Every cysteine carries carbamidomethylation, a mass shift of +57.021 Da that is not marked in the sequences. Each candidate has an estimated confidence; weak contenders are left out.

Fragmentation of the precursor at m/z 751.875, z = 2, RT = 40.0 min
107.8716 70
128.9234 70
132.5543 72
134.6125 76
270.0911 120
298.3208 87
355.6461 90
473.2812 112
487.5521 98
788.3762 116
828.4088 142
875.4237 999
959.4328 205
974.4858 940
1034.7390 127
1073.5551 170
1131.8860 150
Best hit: AATGEVVSAEDLGGAR, 90%
Modifications: none
Formula: C61H103N19O25
Monoisotopic mass: 1501.7372 Da
Share of listed intensity explained: 61%
Precursor neutral mass: 1501.735 Da
Order taken from the database: A1-E5, S8-D11, L12-R16
Peak assignments: {"y5": 473.28, "y9": 875.42, "y10": 974.49, "y11": 1073.56}

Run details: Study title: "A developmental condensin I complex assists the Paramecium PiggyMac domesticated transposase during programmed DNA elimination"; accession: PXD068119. Taxonomy: Paramecium tetraurelia. Proteolysis: trypsin. The data come from timsTOF Pro 2.